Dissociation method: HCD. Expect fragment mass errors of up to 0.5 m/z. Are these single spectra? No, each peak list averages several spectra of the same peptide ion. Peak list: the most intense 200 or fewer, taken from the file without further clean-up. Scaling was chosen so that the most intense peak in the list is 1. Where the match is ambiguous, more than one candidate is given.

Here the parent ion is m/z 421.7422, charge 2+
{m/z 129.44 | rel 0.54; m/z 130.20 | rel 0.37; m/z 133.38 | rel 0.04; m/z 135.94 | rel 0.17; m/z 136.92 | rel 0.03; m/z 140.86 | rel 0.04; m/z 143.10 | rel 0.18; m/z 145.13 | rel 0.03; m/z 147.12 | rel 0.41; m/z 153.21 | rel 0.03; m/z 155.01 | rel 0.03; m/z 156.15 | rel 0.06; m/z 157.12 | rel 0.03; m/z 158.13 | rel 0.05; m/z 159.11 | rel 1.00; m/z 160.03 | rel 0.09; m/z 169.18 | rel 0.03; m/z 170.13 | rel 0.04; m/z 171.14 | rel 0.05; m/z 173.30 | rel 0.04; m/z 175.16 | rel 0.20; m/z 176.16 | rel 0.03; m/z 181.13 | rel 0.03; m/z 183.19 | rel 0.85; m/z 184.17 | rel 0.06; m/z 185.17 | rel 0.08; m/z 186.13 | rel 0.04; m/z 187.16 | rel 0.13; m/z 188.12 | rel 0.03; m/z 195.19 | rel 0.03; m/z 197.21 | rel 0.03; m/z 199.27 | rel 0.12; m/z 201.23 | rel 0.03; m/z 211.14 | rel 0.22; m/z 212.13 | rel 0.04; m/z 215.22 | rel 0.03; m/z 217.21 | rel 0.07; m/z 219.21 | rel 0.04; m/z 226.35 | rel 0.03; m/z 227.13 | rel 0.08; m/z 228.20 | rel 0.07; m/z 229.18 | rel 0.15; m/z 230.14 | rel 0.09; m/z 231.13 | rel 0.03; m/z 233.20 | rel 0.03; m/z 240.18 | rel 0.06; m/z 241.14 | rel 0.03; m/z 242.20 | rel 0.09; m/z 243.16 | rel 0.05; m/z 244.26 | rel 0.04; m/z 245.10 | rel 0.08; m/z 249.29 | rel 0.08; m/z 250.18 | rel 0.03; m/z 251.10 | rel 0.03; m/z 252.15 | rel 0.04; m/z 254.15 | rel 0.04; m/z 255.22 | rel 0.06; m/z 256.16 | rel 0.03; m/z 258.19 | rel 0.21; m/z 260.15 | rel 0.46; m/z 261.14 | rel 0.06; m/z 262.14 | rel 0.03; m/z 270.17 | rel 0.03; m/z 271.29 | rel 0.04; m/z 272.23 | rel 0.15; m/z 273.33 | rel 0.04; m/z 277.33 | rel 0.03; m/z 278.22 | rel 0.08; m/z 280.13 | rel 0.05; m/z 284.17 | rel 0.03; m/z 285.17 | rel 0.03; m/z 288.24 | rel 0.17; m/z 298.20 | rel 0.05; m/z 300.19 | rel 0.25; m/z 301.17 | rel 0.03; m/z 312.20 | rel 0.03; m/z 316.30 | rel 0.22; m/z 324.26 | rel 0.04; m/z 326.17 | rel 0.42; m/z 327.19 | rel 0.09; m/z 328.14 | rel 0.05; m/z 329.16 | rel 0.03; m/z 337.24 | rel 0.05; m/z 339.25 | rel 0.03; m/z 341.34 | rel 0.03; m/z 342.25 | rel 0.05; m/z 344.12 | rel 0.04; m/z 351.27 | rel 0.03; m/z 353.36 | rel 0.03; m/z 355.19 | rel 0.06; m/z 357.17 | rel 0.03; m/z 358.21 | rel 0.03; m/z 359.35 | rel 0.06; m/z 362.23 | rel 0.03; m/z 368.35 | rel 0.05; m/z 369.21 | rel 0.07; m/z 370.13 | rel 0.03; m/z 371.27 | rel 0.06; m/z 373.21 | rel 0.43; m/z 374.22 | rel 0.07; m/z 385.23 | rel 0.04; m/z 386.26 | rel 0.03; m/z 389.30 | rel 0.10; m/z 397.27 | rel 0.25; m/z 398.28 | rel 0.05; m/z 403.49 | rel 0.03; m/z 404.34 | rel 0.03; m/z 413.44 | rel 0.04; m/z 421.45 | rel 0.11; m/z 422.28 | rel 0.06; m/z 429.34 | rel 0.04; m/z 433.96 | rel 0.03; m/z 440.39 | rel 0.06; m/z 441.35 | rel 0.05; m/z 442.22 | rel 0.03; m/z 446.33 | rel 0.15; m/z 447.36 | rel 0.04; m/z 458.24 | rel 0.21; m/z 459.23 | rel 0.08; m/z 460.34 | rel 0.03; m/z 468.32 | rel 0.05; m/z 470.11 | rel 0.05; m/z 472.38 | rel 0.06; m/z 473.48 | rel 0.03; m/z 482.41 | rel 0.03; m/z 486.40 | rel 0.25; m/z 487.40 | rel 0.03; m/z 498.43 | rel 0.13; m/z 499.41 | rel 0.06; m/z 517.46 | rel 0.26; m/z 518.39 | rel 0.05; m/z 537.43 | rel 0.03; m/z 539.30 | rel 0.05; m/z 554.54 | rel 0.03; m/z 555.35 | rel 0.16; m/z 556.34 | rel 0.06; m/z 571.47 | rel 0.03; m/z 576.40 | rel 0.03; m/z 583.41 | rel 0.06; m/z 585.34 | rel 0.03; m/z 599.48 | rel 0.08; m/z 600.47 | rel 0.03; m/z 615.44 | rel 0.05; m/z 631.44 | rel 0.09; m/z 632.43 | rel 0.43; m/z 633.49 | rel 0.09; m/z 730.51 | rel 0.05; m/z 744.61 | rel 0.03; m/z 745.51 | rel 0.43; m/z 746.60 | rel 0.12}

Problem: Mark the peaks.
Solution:
| m/z | ion |
|---|---|
| 147.12 | y(1)+ |
| 260.15 | y(2)+ |
| 446.33 | y(3)+ |
| 517.46 | y(4)+ |
| 632.43 | y(5)+ |
| 745.51 | y(6)+ |
| 373.21 | y(6)++ |
| 211.14 | b(2)+ |
| 326.17 | b(3)+ |
| 397.27 | b(4)+ |
| 583.41 | b(5)+ |
| 242.20 | y(2)-H2O+ |
| 183.19 | a(2)+ |
| 298.20 | a(3)+ |
| 555.35 | a(5)+ |
| 159.11 | immonium W |
| 398.28 | b(4)+ iso1 |
| 447.36 | y(3)+ iso1 |
| 518.39 | y(4)+ iso1 |
| 633.49 | y(5)+ iso1 |
| 746.60 | y(6)+ iso1 |

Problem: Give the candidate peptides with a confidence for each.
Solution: PLDAWLK (99%)

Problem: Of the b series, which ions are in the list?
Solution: b2, b3, b4 and b5.

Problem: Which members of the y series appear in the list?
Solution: y1, y2, y3, y4, y5 and y6.

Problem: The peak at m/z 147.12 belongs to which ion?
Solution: The peak at m/z 147.12 is the ion y(1)+, which here means the last residue (K), charge 1+.

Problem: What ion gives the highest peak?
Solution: The signal at m/z 159.11 corresponds to immonium W, namely the immonium ion of tryptophan.